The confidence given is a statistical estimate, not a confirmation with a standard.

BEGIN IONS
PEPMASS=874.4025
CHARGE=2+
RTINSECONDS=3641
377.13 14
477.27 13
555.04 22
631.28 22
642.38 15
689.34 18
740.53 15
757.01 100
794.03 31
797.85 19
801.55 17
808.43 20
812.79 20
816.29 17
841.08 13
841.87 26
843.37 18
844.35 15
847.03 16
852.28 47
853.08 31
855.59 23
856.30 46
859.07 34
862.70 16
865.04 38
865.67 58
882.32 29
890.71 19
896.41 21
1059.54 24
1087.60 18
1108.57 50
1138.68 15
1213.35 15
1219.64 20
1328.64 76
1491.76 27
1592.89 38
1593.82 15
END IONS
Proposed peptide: (+229.16)-WC(+57.02)IYPTYDYTH - 99%
Monoisotopic mass: 1746.7915 Da; Share of listed intensity explained: 33%; Backbone bonds with an ion: 5 of 10; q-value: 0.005; Neutral mass: 1746.790 Da; Specificity: one end was not made by the enzyme; Residues whose order the peaks leave open: W1-I3, P5-D8
Ions assigned:
- 896.41: y7
- 1059.54: y8
- 689.34: b3
- 852.28: b4
- 1328.64: b8
- 1491.76: b9
- 1592.89: b10
- 865.67: prec-H2O^2
- 853.08: b4 M+1
- 1593.82: b10 M+1

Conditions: Organisms in this study: Homo sapiens and Mus musculus. The sample: material: sorted blood reticulocytes; method: TMT multiplexed, SPS-MS3 with FAIMS; fraction: BPRP fraction 12. Protease for the digest: trypsin. Note that fragmentation was by CID. Fragment m/z values are accurate only to about 0.5.